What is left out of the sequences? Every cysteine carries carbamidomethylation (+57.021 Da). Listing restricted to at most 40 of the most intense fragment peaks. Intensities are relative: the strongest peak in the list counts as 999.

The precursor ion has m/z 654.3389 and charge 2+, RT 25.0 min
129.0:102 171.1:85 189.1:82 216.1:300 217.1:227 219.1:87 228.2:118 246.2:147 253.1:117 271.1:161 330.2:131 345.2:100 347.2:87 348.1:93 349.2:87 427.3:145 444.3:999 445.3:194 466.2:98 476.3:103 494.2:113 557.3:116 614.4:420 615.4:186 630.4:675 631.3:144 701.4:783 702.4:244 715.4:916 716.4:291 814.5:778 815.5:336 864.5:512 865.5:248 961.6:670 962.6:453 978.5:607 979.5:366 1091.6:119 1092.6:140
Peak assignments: [(246.2, "y2"), (345.2, "y3"), (557.3, "y5"), (614.4, "y6"), (715.4, "y7"), (814.5, "y8"), (961.6, "y9"), (1092.6, "y10"), (129.0, "b2"), (216.1, "b3"), (347.2, "b4"), (494.2, "b5"), (228.2, "y2-H2O"), (330.2, "b4-NH3"), (476.3, "b5-H2O"), (466.2, "a5"), (615.4, "y6 M+1"), (716.4, "y7 M+1"), (815.5, "y8 M+1"), (962.6, "y9 M+1")]
Best candidate: AGSMFVTGPDVVK (prob. 0.99)
Formula: C58H94N14O18S; Calculated monoisotopic mass: 1306.6591 Da; Matched intensity: 48%; Bonds covered: 9 of 12; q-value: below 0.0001; From protein: Carboxyl transferase (Nmar_0272, A9A340); Position in protein: 188-200; Protein's organism: Nitrosopumilus maritimus; Measured neutral mass: 1306.663 Da; Order not fixed by the main ion series: A1-G2, P9-D10, V12-K13

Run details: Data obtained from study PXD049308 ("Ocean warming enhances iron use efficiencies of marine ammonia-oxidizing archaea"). Organism(s): Nitrosopumilus maritimus SCM1. Recorded for this sample: strain: SCM1; material: whole cells; medium: trace metal clean medium with 1 mM ammonia. The enzyme used for digestion was trypsin. Acquisition instrument: Orbitrap Fusion. Fragment tolerance: 0.5 m/z.